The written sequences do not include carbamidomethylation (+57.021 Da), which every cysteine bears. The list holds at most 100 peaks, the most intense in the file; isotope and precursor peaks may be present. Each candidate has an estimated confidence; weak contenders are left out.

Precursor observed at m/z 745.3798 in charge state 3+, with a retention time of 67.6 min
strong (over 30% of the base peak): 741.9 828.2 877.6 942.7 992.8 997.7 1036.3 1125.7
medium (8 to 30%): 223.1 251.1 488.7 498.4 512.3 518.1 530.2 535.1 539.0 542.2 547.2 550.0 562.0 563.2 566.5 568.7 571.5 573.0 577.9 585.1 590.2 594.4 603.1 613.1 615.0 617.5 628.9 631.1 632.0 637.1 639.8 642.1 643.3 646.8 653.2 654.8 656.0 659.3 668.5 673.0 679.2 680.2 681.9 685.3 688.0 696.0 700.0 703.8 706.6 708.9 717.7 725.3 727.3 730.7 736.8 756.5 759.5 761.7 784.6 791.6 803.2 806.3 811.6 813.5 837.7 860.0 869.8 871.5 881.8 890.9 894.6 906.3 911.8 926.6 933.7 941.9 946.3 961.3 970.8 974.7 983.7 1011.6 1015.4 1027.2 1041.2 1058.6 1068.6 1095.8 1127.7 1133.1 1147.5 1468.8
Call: YSTEVSVDEVKALASLMTYK - firm
Elemental formula: C99H160N22O34S
Mass error: -0.6 ppm
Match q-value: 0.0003
From protein: Glutamate dehydrogenase 1, mitochondrial (GLUD1, A0A6J0ULL7)
Species: Pogona vitticeps
Measured neutral mass: 2233.118 Da
Residues the ladder does not order: T3-E4, D8-E9, A14-L16, M17-K20
Matched peaks:
y18++ 992.8
y15++ 828.2
y16++ 877.6
y19++ 1036.3
y9 997.7
y10 1125.7
y7 813.5
y11++ 613.1
y8 926.6
a2 223.1
y14++ 784.6
y4 542.2
y13 1468.8
b2 251.1
b12++ 654.8

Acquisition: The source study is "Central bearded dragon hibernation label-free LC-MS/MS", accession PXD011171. The specimen is from Pogona vitticeps. The enzyme used for digestion was trypsin. The mass spectrometer was Orbitrap Fusion Lumos. MS2 resolution: low (0.5 m/z tolerance).